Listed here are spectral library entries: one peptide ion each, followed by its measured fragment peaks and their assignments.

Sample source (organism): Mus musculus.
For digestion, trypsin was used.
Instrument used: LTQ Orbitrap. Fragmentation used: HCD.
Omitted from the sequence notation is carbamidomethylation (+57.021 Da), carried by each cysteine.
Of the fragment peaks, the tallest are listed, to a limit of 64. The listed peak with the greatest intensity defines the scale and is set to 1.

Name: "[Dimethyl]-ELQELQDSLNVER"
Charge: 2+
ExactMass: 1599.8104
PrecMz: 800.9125
data:
  130.086: 1.00  # a1
  130.097: 0.03
  132.099: 0.01
  138.102: 0.04
  158.092: 0.02  # y1-NH3
  160.411: 0.02
  171.212: 0.01
  172.072: 0.02
  174.058: 0.02
  175.119: 0.15  # y1
  178.192: 0.03
  195.076: 0.02
  225.158: 0.03
  242.149: 0.03  # int. LQ
  243.170: 0.04  # a2
  244.092: 0.02  # int. QD
  258.108: 0.03  # int. QE
  271.164: 0.06  # b2
  304.161: 0.02  # y2
  322.245: 0.01
  345.122: 0.02
  371.189: 0.02
  381.214: 0.02  # b3-H2O
  399.227: 0.08  # b3
  403.228: 0.02  # y3
  475.238: 0.02
  478.001: 0.01
  500.257: 0.02
  517.273: 0.02  # y4
  528.266: 0.06  # b4
  569.743: 0.01
  589.287: 0.01
  596.291: 0.01
  630.353: 0.01  # y5
  655.327: 0.02
  694.375: 0.02
  717.391: 0.23  # y6
  732.429: 0.02
  733.420: 0.02
  761.393: 0.01
  762.376: 0.01
  781.406: 0.02
  803.467: 0.02
  832.421: 0.08  # y7
  833.407: 0.01
  859.458: 0.02
  899.437: 0.02
  943.455: 0.03  # y8-NH3
  960.477: 0.10  # y8
  1006.546: 0.02
  1056.519: 0.01  # y9-NH3
  1073.569: 0.13  # y9
  1155.381: 0.02
  1184.585: 0.04  # y10-H2O
  1202.603: 0.09  # y10
  1312.625: 0.02  # y11-H2O
  1313.644: 0.05  # y11-NH3
  1314.676: 0.02
  1330.668: 0.08  # y11
  1331.639: 0.02
  1408.711: 0.04  # b12-H2O
  1426.741: 0.03  # y12-NH3
  1443.744: 0.37  # y12
  1543.848: 0.01
How sure: very likely, 90%